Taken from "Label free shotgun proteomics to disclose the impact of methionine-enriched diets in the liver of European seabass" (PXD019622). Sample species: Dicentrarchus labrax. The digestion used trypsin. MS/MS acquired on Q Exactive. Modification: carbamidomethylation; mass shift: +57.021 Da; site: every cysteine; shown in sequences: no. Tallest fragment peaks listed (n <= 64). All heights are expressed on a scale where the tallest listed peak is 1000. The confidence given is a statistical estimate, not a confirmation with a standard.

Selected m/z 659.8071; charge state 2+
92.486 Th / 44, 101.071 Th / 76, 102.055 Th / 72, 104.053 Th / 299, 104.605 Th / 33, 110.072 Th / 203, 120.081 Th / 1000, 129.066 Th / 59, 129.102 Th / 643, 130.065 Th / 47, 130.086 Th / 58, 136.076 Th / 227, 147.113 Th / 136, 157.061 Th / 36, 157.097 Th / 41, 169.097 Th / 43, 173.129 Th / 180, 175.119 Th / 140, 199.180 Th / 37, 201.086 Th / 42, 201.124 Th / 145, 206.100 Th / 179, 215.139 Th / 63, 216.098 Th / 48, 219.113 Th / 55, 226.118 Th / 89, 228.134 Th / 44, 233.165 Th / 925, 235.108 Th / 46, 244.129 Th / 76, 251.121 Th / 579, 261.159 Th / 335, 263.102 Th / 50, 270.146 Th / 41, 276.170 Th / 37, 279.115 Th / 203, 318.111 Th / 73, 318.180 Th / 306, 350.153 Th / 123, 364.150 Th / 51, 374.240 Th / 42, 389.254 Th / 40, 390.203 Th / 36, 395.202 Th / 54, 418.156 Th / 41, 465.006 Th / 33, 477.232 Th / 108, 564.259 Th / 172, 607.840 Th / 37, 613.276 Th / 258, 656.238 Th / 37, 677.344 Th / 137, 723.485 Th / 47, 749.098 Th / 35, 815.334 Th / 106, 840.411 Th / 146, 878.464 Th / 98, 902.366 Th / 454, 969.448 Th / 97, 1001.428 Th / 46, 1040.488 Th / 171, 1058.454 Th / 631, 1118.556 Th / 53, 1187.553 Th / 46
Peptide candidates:
1. MFAEYLSSENK: 0.90
Mods: none | Formula: C58H87N13O20S | Monoisotopic mass: 1317.5911 Da | Precursor mass error: +6.5 ppm | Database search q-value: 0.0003 | Neutral mass: 1317.600 Da
Annotated peaks: immonium E 102.055, immonium M 104.053, immonium F 120.081, y1-H2O 129.102, y1-NH3 130.086, immonium Y 136.076, y1 147.113, internal LS-CO 173.129, internal AE 201.086, internal LS 201.124, internal FA 219.113, y2-NH3 244.129, a2 251.121, y2 261.159, b2 279.115, b3 350.153, internal AEY 364.150, y3 390.203, internal SSEN 418.156, y4 477.232, y5 564.259, y6 677.344, y7 840.411, y8 969.448, y9 1040.488, b9 1058.454, y10 1187.553